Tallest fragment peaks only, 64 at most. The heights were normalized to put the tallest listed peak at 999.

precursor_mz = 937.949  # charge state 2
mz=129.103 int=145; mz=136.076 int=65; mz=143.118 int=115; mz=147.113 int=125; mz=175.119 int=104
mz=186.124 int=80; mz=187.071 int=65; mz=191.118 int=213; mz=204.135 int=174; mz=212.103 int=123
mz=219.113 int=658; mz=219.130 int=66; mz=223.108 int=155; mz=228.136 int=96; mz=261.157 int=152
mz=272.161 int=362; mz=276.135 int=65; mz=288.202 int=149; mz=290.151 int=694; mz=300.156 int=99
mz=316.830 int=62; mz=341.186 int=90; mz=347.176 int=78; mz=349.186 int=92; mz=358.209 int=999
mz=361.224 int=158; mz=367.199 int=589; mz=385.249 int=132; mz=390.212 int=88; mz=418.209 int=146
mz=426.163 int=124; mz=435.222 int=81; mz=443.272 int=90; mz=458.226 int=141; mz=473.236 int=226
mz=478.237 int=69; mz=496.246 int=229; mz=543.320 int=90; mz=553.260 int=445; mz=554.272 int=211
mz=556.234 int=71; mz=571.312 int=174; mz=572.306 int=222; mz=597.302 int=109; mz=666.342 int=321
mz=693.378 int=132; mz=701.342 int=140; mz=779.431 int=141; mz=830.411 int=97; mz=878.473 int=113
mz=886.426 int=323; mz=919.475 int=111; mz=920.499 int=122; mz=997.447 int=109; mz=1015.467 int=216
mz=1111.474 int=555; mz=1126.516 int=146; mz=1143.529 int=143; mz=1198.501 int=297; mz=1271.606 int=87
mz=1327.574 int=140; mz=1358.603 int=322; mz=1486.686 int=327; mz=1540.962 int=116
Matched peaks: 129.103 y1-18 | 147.113 y1 | 187.071 int EG | 191.118 a2 | 212.103 int PN | 219.113 b2 | 228.136 int AVG | 261.157 y2 | 290.151 b3 | 300.156 int AEV | 341.186 y3-17 | 358.209 y3 | 473.236 y4 | 572.306 y5 | 701.342 y6 | 886.426 y9 | 997.447 y10-18 | 1015.467 y10 | 1126.516 y11-17 | 1143.529 y11 | 1271.606 y12 | 1358.603 y13 | 1486.686 y15
Likeliest peptide: FAAVGASQQEGGAEVDPNK, near certain
Formula: C79H123N23O30 | Monoisotopic mass: 1873.8806 Da | Intensity explained: 46% | Bonds covered: 14 of 18 | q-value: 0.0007 | Precursor neutral mass: 1873.883 Da | Peptide ends: one end was not made by the enzyme | Stretches of unproven order: F1-A2, G5-A6, G11-A13

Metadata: Proteolysis: trypsin. The method of fragmentation was HCD.